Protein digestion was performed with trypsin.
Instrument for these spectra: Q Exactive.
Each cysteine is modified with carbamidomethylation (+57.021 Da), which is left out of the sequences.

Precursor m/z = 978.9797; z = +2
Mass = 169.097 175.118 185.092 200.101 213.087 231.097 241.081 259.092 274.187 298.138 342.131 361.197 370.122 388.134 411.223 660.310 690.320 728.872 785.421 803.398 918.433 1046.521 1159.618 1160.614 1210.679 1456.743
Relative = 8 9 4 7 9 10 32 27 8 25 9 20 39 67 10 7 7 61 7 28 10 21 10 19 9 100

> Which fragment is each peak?
169.10 -> int PA, 175.12 -> y1, 231.10 -> a2, 241.08 -> b2-18, 259.09 -> b2, 298.14 -> int PAE, 361.20 -> y2, 370.12 -> b3-18, 388.13 -> b3, 411.22 -> int EIPA, 690.32 -> y5, 728.87 -> y12^2, 785.42 -> y13^2, 803.40 -> y6, 918.43 -> y7, 1046.52 -> y8, 1159.62 -> y9, 1456.74 -> y12

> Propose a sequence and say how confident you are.
  EEEIPAELKDLAEEWR, probability 99%

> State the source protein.
Elongation factor G 1 (fusA, Q9HWD2), residues 204 to 219.